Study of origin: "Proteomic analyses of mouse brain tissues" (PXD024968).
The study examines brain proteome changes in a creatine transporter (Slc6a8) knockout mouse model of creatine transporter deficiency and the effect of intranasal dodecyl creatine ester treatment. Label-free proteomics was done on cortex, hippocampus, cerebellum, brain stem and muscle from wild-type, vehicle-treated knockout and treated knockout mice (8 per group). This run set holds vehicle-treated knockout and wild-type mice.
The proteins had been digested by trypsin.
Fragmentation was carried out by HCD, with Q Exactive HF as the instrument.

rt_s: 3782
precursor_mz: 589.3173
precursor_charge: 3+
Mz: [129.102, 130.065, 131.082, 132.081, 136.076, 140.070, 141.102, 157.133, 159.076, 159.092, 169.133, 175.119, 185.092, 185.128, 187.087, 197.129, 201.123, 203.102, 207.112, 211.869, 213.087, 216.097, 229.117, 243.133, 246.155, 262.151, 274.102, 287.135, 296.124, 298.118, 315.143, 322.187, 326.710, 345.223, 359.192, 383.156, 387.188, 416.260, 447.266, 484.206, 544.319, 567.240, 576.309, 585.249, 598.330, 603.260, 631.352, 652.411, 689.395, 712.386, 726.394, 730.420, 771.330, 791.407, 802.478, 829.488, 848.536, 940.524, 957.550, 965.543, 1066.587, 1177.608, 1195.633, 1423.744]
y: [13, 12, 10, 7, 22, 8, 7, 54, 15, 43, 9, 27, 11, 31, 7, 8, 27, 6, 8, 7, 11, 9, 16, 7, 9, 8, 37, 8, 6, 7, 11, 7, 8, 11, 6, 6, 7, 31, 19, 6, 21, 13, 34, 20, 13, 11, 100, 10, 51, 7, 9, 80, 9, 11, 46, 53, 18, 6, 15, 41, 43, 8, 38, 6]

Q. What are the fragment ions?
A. imm. Y at 136.08, a2 at 157.13, y1 at 175.12, b2 at 185.13, y2 at 262.15, int SAD at 274.10, int SADI at 387.19, y3 at 447.27, y4 at 576.31, y5 at 689.40, y13²⁺ at 791.41, y6 at 802.48, y7 at 965.54, y8 at 1066.59, y9-H2O at 1177.61, y9 at 1195.63, y11 at 1423.74

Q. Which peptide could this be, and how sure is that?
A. LASADIETYLLEK[Carbamidomethyl]SR (90%)

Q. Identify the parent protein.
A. Myosin-2 (Myh2, G3UW82), residues 261 to 275 (other genes whose proteins hold it: 7).

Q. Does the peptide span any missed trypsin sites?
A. The peptide contains none.

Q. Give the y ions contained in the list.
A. y1, y2, y3, y4, y5, y6, y7, y8, y9, y11 and y13.

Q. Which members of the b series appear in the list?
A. b2.